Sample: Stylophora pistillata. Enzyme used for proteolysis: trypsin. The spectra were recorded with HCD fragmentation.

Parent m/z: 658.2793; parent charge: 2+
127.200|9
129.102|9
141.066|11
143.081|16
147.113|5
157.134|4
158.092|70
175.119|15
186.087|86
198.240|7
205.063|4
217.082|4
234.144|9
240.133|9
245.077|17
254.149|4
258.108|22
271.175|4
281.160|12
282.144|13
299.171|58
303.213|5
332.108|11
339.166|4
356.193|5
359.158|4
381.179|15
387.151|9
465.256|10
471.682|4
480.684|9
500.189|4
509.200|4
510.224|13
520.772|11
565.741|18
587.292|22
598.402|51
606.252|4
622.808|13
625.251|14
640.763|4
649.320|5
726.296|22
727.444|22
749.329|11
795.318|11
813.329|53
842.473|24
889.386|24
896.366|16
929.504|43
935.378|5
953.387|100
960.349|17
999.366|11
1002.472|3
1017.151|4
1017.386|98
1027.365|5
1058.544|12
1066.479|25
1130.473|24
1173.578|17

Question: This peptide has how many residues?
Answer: 12 residues in total.

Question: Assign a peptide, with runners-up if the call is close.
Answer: NALGM(+15.99)STDEM(+15.99)SK 99%

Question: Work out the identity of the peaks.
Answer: y(1)-H2O at 129.10; y(1) at 147.11; a(2) at 158.09; b(2) at 186.09; internal GM(+15.99) at 205.06; internal TD at 217.08; y(2) at 234.14; internal DE at 245.08; a(3) at 271.18; b(3)-H2O at 281.16; b(3)-NH3 at 282.14; b(3) at 299.17; b(4)-NH3 at 339.17; b(4) at 356.19; y(3) at 381.18; y(8)-H2O(2+) at 471.68; y(8)(2+) at 480.68; y(9)-H2O(2+) at 500.19; y(9)(2+) at 509.20; y(4) at 510.22; y(10)(2+) at 565.74; y(5) at 625.25; y(6) at 726.30; y(7)-CH4SO at 749.33; y(7)-H2O at 795.32; y(7) at 813.33; y(8)-CH4SO at 896.37; b(9) at 935.38; y(9)-CH4SO at 953.39; y(9)-H2O at 999.37; y(9) at 1017.39; y(10)-CH4SO at 1066.48; y(10) at 1130.47

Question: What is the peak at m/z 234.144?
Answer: m/z: 234.144 | Ion: y(2) | Description: the last 2 residues (SK), charge 1+

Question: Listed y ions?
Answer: y1, y2, y3, y4, y5, y6, y7, y8, y9 and y10.